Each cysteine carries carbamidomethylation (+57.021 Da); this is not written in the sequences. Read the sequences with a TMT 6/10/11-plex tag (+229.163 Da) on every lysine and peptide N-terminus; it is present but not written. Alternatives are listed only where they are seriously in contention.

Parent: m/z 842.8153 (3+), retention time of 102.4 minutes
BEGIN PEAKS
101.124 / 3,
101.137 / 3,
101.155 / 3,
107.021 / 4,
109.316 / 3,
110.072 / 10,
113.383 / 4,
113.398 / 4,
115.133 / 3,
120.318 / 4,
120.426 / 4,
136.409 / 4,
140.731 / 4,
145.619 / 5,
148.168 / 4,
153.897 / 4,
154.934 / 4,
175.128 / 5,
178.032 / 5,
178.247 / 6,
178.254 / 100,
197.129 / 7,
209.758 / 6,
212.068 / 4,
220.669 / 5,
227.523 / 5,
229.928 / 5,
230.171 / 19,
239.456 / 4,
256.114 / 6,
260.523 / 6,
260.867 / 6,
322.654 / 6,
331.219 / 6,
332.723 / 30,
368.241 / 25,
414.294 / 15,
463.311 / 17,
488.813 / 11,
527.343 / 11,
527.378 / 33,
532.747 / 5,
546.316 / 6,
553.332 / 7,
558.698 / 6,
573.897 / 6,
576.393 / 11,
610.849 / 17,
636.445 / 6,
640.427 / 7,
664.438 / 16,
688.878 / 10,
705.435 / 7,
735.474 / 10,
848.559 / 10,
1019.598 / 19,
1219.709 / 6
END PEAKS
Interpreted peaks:
| m/z | ion |
|---|---|
| 463.311 | y2 +SK |
| 576.393 | y3 +L |
| 705.435 | y4 +E |
| 1019.598 | y7 +SNL |
| 1219.709 | y9 +SI |
| 414.294 | b2 +AI |
| 527.378 | b3 +I |
| 664.438 | b4 +H |
| 332.723 | b4²⁺ |
| 735.474 | b5 +A |
| 368.241 | b5²⁺ |
| 848.559 | b6 +L |
| 488.813 | b7²⁺ +Q |
| 553.332 | b8²⁺ +E |
| 610.849 | b9²⁺ +D |
| 688.878 | b11-H2O²⁺ |
| 636.445 | a4 |
| 110.072 | immonium H |
| 230.171 | intact tag |
Interpretation: AIIHALQEDSSISNLELSK (99%)
PTMs: only the fixed ones; Chemical formula: C105[13C]8H190N26[15N]2O36; Theoretical neutral mass: 2525.4107 Da; Intensity explained: 50%; Taxon: Desulfitobacterium hafniense; Order not shown by the fragments: A1-I2, S11-I12, S13-L15, S18-K19

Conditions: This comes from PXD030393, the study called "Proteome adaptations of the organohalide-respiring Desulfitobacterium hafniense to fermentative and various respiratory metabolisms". The sample under study is from Desulfitobacterium hafniense DCB-2. Sample conditions: strain: DCB-2; material: cells; extract: OFF-Gel peptide fraction; fraction: 03. Peptides were generated by digestion with trypsin. Spectra were acquired by HCD fragmentation; the instrument was Orbitrap Fusion Lumos.